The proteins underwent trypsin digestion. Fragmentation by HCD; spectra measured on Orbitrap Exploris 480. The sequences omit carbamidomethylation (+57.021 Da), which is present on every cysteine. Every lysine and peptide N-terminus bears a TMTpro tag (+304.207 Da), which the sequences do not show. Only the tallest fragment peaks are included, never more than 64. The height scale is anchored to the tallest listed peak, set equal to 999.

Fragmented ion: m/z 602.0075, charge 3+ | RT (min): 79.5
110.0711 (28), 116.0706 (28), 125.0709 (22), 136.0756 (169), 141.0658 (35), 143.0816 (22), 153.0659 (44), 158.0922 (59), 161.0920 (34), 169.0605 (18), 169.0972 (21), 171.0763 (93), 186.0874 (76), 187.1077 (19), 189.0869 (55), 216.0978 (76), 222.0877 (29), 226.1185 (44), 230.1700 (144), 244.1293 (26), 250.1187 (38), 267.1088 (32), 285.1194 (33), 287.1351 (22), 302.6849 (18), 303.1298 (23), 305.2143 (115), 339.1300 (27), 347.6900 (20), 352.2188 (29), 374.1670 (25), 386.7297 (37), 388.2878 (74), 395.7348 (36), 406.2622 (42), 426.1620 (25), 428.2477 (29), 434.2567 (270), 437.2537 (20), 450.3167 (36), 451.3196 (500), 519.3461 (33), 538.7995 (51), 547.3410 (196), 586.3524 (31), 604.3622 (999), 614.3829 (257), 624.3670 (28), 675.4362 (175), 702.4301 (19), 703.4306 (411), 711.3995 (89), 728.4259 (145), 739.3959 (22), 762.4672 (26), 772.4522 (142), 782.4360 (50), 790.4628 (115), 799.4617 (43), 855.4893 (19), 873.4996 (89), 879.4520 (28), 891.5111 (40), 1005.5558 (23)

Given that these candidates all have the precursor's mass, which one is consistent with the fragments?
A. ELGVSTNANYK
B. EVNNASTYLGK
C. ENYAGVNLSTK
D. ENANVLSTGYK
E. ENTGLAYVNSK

A, ELGVSTNANYK. Matched fragment ions of the b and y series: 11 for A, 2 for B, 3 for C, 5 for D and 2 for E.

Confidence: secure
Assigned peaks: {"b3": 604.36, "y1": 451.32, "b4": 703.43, "b1": 434.26, "y2": 614.38, "b2": 547.34, "a4": 675.44, "Y immonium": 136.08, "y3": 728.43, "b5-H2O": 772.45, "b5": 790.46, "cleaved tag": 305.21, "ST-H2O internal": 171.08, "y3-NH3": 711.40, "b6-H2O": 873.50, "NA internal": 186.09, "TN internal": 216.10, "NA-CO internal": 158.09, "ST internal": 189.09, "y4-NH3": 782.44, "GVS-H2O internal": 226.12, "y4": 799.46, "a1": 406.26, "b6": 891.51, "ST-CO internal": 161.09, "STN-H2O internal": 285.12, "a2": 519.35, "b3-H2O": 586.35, "a5": 762.47, "GVS internal": 244.13, "STNA internal": 374.17, "b7": 1005.56, "STN internal": 303.13, "TNA internal": 287.14, "VS-H2O internal": 169.10, "VS internal": 187.11}